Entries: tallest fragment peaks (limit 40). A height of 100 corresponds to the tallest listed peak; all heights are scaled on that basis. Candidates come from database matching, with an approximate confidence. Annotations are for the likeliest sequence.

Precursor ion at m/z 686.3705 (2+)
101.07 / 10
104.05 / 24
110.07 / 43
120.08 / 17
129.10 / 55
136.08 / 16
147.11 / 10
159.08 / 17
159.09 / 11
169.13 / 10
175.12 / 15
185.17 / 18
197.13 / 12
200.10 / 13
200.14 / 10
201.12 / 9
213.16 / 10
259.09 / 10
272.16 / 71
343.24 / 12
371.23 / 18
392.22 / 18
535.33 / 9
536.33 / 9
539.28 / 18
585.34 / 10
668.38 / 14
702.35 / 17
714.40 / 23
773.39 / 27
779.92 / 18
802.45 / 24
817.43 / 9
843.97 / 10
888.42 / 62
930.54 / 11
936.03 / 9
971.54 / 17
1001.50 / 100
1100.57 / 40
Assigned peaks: 120.08 = imm(F), 129.10 = y1-H2O, 136.08 = imm(Y), 147.11 = y1, 159.08 = b2, 185.17 = int LV-CO, 213.16 = int LV, 272.16 = b3, 343.24 = a4, 371.23 = b4, 392.22 = y4, 539.28 = y5, 702.35 = y6, 773.39 = y7, 888.42 = y8, 1001.50 = y9, 1100.57 = y10
Assignment: TGLVLDAYFSGTK
Confidence: high
Chemical formula: C63H98N14O20
Precursor mass error: +13.3 ppm
Intensity explained: 62%
Cleavages seen: 9 of 12
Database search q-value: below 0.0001
From protein: Glycerol kinase (glpK, Q726H4)

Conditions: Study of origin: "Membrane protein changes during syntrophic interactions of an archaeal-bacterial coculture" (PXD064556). The study covers Nitratidesulfovibrio vulgaris str. Hildenborough and Methanococcus maripaludis S2. Experimental condition: material: whole cells; medium: CCMA medium, anaerobic, 37 °C; time: stationary phase. Proteins were subjected to digestion with trypsin. Fragmentation by HCD; spectra measured on Orbitrap Exploris 480.